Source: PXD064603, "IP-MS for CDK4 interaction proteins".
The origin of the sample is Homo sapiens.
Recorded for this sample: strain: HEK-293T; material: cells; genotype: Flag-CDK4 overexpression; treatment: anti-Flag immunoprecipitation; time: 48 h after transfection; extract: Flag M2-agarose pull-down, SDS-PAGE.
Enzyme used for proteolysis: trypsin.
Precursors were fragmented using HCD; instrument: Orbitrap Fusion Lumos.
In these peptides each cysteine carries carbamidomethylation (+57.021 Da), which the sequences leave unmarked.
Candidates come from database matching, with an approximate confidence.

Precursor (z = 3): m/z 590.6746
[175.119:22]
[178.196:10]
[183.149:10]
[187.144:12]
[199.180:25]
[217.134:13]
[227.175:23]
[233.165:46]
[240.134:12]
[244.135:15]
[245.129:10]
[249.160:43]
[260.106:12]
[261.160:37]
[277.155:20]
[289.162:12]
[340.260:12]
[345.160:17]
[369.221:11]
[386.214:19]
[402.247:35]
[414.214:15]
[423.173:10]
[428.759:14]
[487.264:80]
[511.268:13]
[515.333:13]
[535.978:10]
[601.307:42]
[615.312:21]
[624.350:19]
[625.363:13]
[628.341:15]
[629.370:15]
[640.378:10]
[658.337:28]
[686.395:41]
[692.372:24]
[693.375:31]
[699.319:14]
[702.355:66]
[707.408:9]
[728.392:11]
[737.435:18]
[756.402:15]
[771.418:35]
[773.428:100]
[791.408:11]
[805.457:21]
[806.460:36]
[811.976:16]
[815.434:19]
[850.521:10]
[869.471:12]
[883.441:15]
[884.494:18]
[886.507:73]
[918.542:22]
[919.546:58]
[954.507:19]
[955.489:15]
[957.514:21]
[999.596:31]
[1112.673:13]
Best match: FPIYHLLLSGNLLNR (confident, 99%)
Monoisotopic mass: 1768.9988 Da
Source protein: SLIT and NTRK-like protein 5 (SLITRK5, O94991)
Protein positions: 81-95
Observed mass: 1769.002 Da
Order not shown by the fragments: I3-H5
Fragment annotation: 175.12 (y1) | 217.13 (a2) | 245.13 (b2) | 289.16 (y2) | 340.26 (LLL internal) | 386.21 (b6^2) | 402.25 (y3) | 414.21 (IYH internal) | 511.27 (PIYH internal) | 515.33 (y4) | 624.35 (PIYHL internal) | 628.34 (b11^2) | 629.37 (y5) | 658.34 (b5) | 686.40 (y6) | 737.44 (PIYHLL internal) | 756.40 (y7-NH3) | 771.42 (b6) | 773.43 (y7) | 811.98 (y14^2) | 884.49 (b7) | 886.51 (y8) | 999.60 (y9) | 1112.67 (y10)